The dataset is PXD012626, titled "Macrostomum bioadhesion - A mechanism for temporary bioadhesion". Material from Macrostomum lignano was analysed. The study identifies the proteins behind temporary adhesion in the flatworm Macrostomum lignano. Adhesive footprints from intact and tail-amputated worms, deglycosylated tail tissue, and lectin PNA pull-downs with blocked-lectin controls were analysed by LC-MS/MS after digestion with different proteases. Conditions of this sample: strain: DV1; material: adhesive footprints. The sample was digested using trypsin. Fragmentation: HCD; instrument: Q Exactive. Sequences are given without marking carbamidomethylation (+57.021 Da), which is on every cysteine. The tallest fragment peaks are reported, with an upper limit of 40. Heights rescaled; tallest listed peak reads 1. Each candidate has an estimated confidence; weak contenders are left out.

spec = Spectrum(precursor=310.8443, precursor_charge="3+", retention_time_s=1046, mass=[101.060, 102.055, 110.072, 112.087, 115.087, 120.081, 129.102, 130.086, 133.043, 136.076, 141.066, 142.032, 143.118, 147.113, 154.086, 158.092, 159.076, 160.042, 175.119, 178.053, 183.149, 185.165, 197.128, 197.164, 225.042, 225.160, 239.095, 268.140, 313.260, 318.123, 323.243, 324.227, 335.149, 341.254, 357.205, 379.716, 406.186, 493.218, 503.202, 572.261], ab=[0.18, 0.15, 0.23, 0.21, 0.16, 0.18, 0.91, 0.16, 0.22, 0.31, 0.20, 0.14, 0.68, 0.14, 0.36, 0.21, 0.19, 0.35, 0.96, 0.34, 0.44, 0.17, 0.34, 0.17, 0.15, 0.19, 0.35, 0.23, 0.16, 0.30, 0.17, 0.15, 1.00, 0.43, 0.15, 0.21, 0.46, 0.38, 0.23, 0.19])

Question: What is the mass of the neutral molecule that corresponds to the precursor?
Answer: 929.511 Da, i.e. (m/z − 1.00728) × 3.

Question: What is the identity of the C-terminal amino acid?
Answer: R (arginine).

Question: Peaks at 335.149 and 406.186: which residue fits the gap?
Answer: Spacing 71.037 -> alanine (A), residue mass 71.037.

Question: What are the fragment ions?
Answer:
imm(R-17): 112.087
imm(C(cam)): 133.043
y1-17: 158.092
y1: 175.119
b2-17: 225.160
a3: 313.260
y2-17: 318.123
b3-18: 323.243
b3-17: 324.227
y2: 335.149
b3: 341.254
y3: 406.186
y4: 493.218
y5-18: 572.261

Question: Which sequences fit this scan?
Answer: KIVPSACR, almost certain

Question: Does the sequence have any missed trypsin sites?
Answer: missed=1; after K1.

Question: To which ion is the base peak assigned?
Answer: The identity of the m/z 335.149 peak is y2: the last 2 residues (CR), charge 1+.

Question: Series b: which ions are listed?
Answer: b3.

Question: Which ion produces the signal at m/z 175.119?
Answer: You are looking at y1 at m/z 175.119, which corresponds to the last residue (R), charge 1+.